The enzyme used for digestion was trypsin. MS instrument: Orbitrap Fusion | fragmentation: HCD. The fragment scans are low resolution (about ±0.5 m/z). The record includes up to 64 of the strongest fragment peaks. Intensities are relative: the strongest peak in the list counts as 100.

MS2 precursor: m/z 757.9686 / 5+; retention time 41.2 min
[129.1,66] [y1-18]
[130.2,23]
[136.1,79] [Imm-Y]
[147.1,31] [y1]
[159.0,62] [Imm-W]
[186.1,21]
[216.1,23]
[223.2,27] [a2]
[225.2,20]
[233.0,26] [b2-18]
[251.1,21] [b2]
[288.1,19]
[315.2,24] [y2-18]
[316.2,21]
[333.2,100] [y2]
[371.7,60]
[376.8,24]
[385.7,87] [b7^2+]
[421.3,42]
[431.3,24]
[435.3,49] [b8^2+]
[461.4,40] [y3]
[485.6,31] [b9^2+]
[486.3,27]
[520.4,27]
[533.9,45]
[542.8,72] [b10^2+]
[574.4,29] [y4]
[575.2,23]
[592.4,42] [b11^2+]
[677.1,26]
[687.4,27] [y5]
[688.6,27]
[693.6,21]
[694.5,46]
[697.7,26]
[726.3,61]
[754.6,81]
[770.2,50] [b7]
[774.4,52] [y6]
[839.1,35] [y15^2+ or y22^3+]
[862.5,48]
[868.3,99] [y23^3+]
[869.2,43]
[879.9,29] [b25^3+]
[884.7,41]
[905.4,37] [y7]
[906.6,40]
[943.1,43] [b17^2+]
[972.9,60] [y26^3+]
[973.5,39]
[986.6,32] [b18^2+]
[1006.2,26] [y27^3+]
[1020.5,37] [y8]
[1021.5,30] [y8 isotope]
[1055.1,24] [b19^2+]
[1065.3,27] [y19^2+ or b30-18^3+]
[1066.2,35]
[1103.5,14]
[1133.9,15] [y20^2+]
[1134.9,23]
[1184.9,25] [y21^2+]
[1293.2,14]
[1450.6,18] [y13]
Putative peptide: YSAHSSHVTNVSFTHNDSHLISTGGKDMSIIQWK isolated at M+1 (prob. 0.85) or other (prob. 0.15)
Modifications: none
Matched intensity: 60%
Bonds covered: 21 of 33
Species: Mus musculus
Neutral mass: 3784.807 Da (M+1 peak)
Order taken from the database: Y1-S2, A3-H7, S12-F13, H15-D17, S22-G25